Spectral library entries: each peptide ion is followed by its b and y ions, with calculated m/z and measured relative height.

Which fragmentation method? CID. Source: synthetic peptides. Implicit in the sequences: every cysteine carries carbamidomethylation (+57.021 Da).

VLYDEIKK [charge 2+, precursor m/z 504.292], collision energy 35
(213.160 23%) <b2>,
(388.292 3%) <y3>,
(398.216 32%) <y6²⁺>,
(431.239 2%) <b7²⁺>,
(454.758 56%) <y7²⁺>,
(632.361 2%) <y5>,
(795.425 100%) <y6>,
(908.509 8%) <y7>

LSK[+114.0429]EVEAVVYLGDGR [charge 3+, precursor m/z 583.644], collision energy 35
(175.119 2%) <y1>,
(232.140 12%) <y2>,
(340.672 3%) <y6²⁺>,
(347.167 11%) <y3>,
(390.206 7%) <y7²⁺>,
(404.189 100%) <y4>,
(436.230 3%) <b7²⁺>,
(439.740 1%) <y8²⁺>,
(475.259 3%) <y9²⁺>,
(485.764 19%) <b8²⁺>,
(517.273 26%) <y5>,
(535.298 36%) <b9²⁺>,
(539.780 2%) <y10²⁺>,
(572.304 3%) <b4>,
(616.830 27%) <b10²⁺>,
(653.836 1%) <y12²⁺>,
(671.372 5%) <b5>,
(673.372 70%) <b11²⁺>,
(680.336 30%) <y6>,
(701.882 22%) <b12²⁺>,
(759.396 6%) <b13²⁺>,
(774.904 2%) <y13²⁺>,
(779.405 11%) <y7>,
(787.907 6%) <b14²⁺>,
(800.415 3%) <b6>,
(818.420 2%) <y14²⁺>,
(871.452 4%) <b7>,
(878.473 1%) <y8>,
(970.520 8%) <b8>,
(1069.589 4%) <b9>,
(1232.652 1%) <b10>

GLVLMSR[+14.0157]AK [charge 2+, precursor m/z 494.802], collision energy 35
(147.113 1%) <y1>,
(171.113 13%) <b2>,
(218.150 4%) <y2>,
(270.181 49%) <b3>,
(303.673 6%) <y5²⁺>,
(360.215 36%) <y6²⁺>,
(383.265 15%) <b4>,
(386.231 4%) <b7²⁺>,
(388.267 10%) <y3>,
(409.749 81%) <y7²⁺>,
(421.749 2%) <b8²⁺>,
(466.292 13%) <y8²⁺>,
(475.299 51%) <y4>,
(514.306 5%) <b5>,
(601.338 3%) <b6>,
(606.339 100%) <y5>,
(719.423 83%) <y6>,
(771.455 10%) <b7>,
(818.492 17%) <y7>,
(842.492 17%) <b8>

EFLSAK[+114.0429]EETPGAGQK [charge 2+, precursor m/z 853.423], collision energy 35
(277.118 3%) <b2>,
(332.193 7%) <y3>,
(390.202 2%) <b3>,
(403.230 2%) <y4>,
(458.722 5%) <y9²⁺>,
(460.251 6%) <y5>,
(477.234 2%) <b4>,
(548.271 2%) <b5>,
(557.304 100%) <y6>,
(579.791 6%) <y10²⁺>,
(615.310 11%) <y11²⁺>,
(658.352 71%) <y7>,
(715.368 26%) <y13²⁺>,
(716.341 8%) <b13²⁺>,
(780.370 3%) <b14²⁺>,
(787.394 40%) <y8>,
(788.902 9%) <y14²⁺>,
(790.409 18%) <b6>,
(916.437 57%) <y9>,
(919.452 8%) <b7>,
(1048.495 13%) <b8>,
(1149.542 36%) <b9>,
(1158.575 33%) <y10>,
(1229.612 19%) <y11>,
(1246.595 1%) <b10>,
(1303.616 1%) <b11>,
(1316.644 18%) <y12>,
(1374.654 8%) <b12>,
(1429.728 1%) <y13>,
(1431.675 1%) <b13>,
(1559.734 4%) <b14>

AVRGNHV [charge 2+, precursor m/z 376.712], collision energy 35
(118.086 1%) <y1>,
(171.113 3%) <b2>,
(255.145 4%) <y2>,
(291.659 32%) <y5²⁺>,
(318.172 100%) <b6²⁺>,
(327.214 71%) <b3>,
(341.193 1%) <y6²⁺>,
(369.188 1%) <y3>,
(426.210 1%) <y4>,
(498.278 8%) <b5>,
(582.311 10%) <y5>,
(635.337 16%) <b6>

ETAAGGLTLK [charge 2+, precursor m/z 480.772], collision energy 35
(147.113 4%) <y1>,
(231.098 2%) <b2>,
(260.197 7%) <y2>,
(266.179 6%) <y5²⁺>,
(302.135 1%) <b3>,
(361.245 21%) <y3>,
(365.727 14%) <y8²⁺>,
(373.172 4%) <b4>,
(474.329 6%) <y4>,
(531.350 30%) <y5>,
(588.372 100%) <y6>,
(659.409 20%) <y7>,
(730.446 14%) <y8>

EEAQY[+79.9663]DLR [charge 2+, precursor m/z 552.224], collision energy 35
(175.119 11%) <y1>,
(259.092 5%) <b2>,
(288.203 41%) <y2>,
(330.130 2%) <b3>,
(387.663 59%) <y5²⁺>,
(403.230 27%) <y3>,
(423.181 92%) <y6²⁺>,
(458.188 6%) <b4>,
(646.260 100%) <y4>,
(701.218 1%) <b5>,
(774.318 16%) <y5>,
(816.245 19%) <b6>,
(845.355 25%) <y6>,
(929.329 2%) <b7>

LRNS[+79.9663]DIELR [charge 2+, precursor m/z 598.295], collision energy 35
(175.119 9%) <y1>,
(270.192 14%) <b2>,
(276.121 3%) <b4²⁺>,
(288.203 100%) <y2>,
(323.182 4%) <y5²⁺>,
(333.634 2%) <b5²⁺>,
(384.235 10%) <b3>,
(390.176 3%) <b6²⁺>,
(406.681 3%) <y6²⁺>,
(417.246 20%) <y3>,
(454.697 14%) <b7²⁺>,
(463.703 5%) <y7²⁺>,
(511.239 10%) <b8²⁺>,
(530.330 68%) <y4>,
(541.753 25%) <y8²⁺>,
(551.234 17%) <b4>,
(645.357 27%) <y5>,
(666.261 34%) <b5>,
(779.345 11%) <b6>,
(812.355 5%) <y6>,
(908.387 59%) <b7>,
(926.398 4%) <y7>,
(1021.471 16%) <b8>

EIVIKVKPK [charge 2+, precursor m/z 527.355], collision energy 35
(243.134 16%) <b2>,
(244.166 16%) <y2>,
(300.216 1%) <y5²⁺>,
(341.729 3%) <b6²⁺>,
(342.202 18%) <b3>,
(356.758 25%) <y6²⁺>,
(372.261 13%) <y3>,
(405.776 2%) <b7²⁺>,
(406.292 38%) <y7²⁺>,
(454.302 8%) <b8²⁺>,
(455.286 12%) <b4>,
(462.834 25%) <y8²⁺>,
(471.329 27%) <y4>,
(583.381 5%) <b5>,
(599.424 38%) <y5>,
(682.450 19%) <b6>,
(712.508 100%) <y6>,
(810.545 11%) <b7>,
(811.576 30%) <y7>,
(907.598 6%) <b8>

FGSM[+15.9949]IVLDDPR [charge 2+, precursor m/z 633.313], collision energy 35
(272.172 94%) <y2>,
(292.129 1%) <b3>,
(387.199 4%) <y3>,
(439.165 4%) <b4>,
(487.752 5%) <y8²⁺>,
(502.226 15%) <y4>,
(531.268 5%) <y9²⁺>,
(552.249 9%) <b5>,
(559.779 7%) <y10²⁺>,
(615.310 41%) <y5>,
(651.317 9%) <b6>,
(714.378 23%) <y6>,
(764.401 10%) <b7>,
(827.462 9%) <y7>,
(879.428 10%) <b8>,
(974.498 2%) <y8>,
(994.455 100%) <b9>

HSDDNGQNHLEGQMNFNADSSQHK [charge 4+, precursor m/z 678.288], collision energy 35
(225.098 3%) <b2>,
(234.445 1%) <y6³⁺>,
(284.172 4%) <y2>,
(285.101 1%) <b5²⁺>,
(293.651 8%) <y5²⁺>,
(313.612 1%) <b6²⁺>,
(340.125 3%) <b3>,
(351.164 4%) <y6²⁺>,
(377.641 3%) <b7²⁺>,
(386.683 6%) <y7²⁺>,
(412.230 3%) <y3>,
(426.856 1%) <y11³⁺>,
(435.513 5%) <b12³⁺>,
(443.704 11%) <y8²⁺>,
(455.152 9%) <b4>,
(478.199 2%) <b13³⁺>,
(488.549 1%) <y13³⁺>,
(499.262 9%) <y4>,
(503.192 17%) <b9²⁺>,
(517.239 15%) <y9²⁺>,
(521.880 3%) <b14³⁺>,
(559.734 18%) <b10²⁺>,
(569.195 5%) <b5>,
(574.260 8%) <y10²⁺>,
(586.294 27%) <y5>,
(608.917 51%) <b16³⁺>,
(614.944 13%) <y16³⁺>,
(624.255 40%) <b11²⁺>,
(626.216 8%) <b6>,
(639.780 6%) <y11²⁺>,
(646.931 8%) <b17³⁺>,
(652.766 14%) <b12²⁺>,
(670.610 17%) <b18³⁺>,
(695.645 2%) <y18³⁺>,
(701.321 43%) <y6>,
(703.810 2%) <y12²⁺>,
(708.952 5%) <b19³⁺>,
(714.652 4%) <y19³⁺>,
(716.795 90%) <b13²⁺>,
(732.320 10%) <y13²⁺>,
(737.963 3%) <b20³⁺>,
(752.666 13%) <y20³⁺>,
(754.275 9%) <b7>,
(766.974 2%) <b21³⁺>,
(772.358 43%) <y7>,
(782.316 52%) <b14²⁺>,
(791.009 7%) <y21³⁺>,
(796.842 8%) <y14²⁺>,
(809.660 2%) <b22³⁺>,
(829.351 18%) <y22³⁺>,
(839.337 100%) <b15²⁺>,
(853.384 25%) <y15²⁺>,
(855.346 14%) <b23³⁺>,
(858.362 31%) <y23³⁺>,
(868.318 8%) <b8>,
(886.401 48%) <y8>,
(912.871 34%) <b16²⁺>,
(921.913 3%) <y16²⁺>,
(969.893 12%) <b17²⁺>,
(978.935 2%) <y17²⁺>,
(1005.377 8%) <b9>,
(1033.470 12%) <y9>,
(1062.925 17%) <b19²⁺>,
(1118.461 3%) <b10>,
(1147.513 3%) <y10>,
(1213.986 3%) <b22²⁺>,
(1247.504 1%) <b11>

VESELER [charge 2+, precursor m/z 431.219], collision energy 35
(175.119 2%) <y1>,
(229.118 38%) <b2>,
(304.162 3%) <y2>,
(316.150 3%) <b3>,
(317.164 1%) <y5²⁺>,
(417.246 5%) <y3>,
(546.288 4%) <y4>,
(633.320 100%) <y5>,
(762.363 6%) <y6>